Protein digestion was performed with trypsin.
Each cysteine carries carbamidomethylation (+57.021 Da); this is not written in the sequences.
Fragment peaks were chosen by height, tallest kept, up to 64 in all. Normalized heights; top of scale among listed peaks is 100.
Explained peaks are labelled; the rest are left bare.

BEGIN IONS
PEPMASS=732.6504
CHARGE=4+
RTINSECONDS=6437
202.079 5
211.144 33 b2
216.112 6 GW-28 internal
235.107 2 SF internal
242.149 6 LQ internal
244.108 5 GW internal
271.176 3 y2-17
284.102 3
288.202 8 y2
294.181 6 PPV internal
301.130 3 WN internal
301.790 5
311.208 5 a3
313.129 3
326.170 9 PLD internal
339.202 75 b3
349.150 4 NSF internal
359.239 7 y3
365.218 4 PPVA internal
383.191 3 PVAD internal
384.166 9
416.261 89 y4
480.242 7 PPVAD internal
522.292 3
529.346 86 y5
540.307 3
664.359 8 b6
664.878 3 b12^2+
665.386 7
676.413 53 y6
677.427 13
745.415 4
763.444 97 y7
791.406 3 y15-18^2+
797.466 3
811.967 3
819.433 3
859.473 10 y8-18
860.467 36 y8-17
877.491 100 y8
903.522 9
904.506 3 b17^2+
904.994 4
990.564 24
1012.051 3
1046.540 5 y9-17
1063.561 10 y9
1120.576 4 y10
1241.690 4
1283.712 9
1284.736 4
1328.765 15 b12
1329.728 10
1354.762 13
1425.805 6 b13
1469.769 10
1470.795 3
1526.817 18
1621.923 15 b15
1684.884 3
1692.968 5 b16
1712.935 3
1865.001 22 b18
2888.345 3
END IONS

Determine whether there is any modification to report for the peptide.
No, none.

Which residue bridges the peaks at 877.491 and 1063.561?
The gap amounts to 186.070; the matching residue is tryptophan (W) at residue mass 186.079.

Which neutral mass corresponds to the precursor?
M = (m/z − 1.00728) × 4 = 2926.572 Da.

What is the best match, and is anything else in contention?
PLQPLDLTLLHSPPVADGWNSFLGAIR, near certain

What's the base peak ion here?
At m/z 877.491 the ion is y8, which denotes the last 8 residues (NSFLGAIR), charge 1+.

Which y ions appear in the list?
y2, y3, y4, y5, y6, y7, y8, y9 and y10.